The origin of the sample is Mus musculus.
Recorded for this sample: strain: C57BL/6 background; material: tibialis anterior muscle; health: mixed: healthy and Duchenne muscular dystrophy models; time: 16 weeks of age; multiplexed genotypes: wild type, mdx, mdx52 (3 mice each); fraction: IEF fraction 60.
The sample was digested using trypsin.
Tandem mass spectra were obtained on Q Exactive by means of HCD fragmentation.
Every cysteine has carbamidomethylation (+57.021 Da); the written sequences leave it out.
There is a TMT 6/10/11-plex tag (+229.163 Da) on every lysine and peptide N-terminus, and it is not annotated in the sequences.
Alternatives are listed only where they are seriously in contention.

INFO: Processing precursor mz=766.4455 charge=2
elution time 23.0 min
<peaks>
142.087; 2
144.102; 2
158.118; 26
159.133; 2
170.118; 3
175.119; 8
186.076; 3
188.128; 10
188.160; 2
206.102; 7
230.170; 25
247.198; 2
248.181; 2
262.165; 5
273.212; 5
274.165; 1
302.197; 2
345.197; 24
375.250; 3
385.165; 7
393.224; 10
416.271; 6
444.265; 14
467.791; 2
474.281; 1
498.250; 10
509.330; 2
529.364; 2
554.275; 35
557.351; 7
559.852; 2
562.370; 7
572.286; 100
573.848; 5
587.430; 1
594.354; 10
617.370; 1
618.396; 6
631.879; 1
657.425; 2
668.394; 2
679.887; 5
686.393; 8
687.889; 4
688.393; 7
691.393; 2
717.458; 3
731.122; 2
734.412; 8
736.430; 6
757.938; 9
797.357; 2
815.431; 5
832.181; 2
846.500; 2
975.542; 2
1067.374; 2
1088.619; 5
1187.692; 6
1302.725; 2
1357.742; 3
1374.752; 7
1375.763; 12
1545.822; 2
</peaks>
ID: DVIEEQGKR
Estimated confidence: firm
Alternative assignments: -
Bonds covered: 6 of 8 | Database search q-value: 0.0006 | Protein: Ryanodine receptor 1 (Ryr1, E9PZQ0) | Position in protein: 3944-3952 | Species: Mus musculus | Neutral mass: 1530.876 Da
Labelled peaks:
175.119	y1
717.458	y4
846.500	y5
975.542	y6
1088.619	y7
1187.692	y8
594.354	y8++
345.197	b1
444.265	b2
557.351	b3
686.393	b4
815.431	b5
416.271	a2
757.938	precursor-NH3++
230.170	cleaved tag